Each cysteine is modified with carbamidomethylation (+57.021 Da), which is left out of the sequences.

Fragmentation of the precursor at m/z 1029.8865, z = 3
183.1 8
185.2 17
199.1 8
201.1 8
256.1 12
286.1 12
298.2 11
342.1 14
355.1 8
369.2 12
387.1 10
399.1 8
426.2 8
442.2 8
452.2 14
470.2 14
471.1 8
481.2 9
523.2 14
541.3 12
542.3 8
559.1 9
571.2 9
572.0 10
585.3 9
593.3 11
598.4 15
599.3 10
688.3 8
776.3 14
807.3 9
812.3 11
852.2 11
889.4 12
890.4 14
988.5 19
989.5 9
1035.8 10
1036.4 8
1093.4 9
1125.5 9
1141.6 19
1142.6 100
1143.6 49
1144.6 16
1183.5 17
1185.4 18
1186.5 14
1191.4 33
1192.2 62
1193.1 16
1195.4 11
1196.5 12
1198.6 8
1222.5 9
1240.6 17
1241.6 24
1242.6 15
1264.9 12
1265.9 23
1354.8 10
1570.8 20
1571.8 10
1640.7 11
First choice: ADVTTAFPTLGTDQVSELVPGK[Label:13C(6)15N(2)]EELNIVK[Label:13C(6)15N(2)] (high)
Mods: a heavy SILAC label on K22 and a heavy SILAC label on K29
Elemental formula: C124[13C]12H223N29[15N]4O47
Calculated mass: 3086.6358 Da
Share of listed intensity explained: 46%
Cleavages seen: 13 of 28
From protein: Eukaryotic translation initiation factor 2D (EIF2D, P41214)
Residues: 24-52
Protein's organism: Homo sapiens
Observed mass: 3086.638 Da
Stretches of unproven order: A1-V3, T5-A6, P8-L10, G11-V15, S16-E17, E23-L25, N26-K29
Marked peaks: y10 = 1142.6, y10+i = 1143.6, y22²⁺ = 1191.4, y11 = 1241.6, y14 = 1570.8, y8 = 988.5, y11+i = 1242.6, b5-H2O = 470.2, y16-H2O²⁺ = 890.4, y9²⁺ = 523.2, b4-H2O = 369.2, y23²⁺ = 1264.9, b3 = 286.1, y7 = 852.2, y19²⁺ = 1035.8, b4 = 387.1, y14+i = 1571.8, y12 = 1354.8, y10²⁺ = 572.0, y10-NH3 = 1125.5, y4 = 481.2, b6 = 559.1, y8+i = 989.5, b7-H2O = 688.3

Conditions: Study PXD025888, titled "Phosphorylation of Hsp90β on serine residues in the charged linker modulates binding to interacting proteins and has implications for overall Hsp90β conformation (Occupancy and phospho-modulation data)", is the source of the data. Taxonomy: Homo sapiens. Instrument used: Orbitrap Fusion. Expect fragment mass errors of up to 0.5 m/z.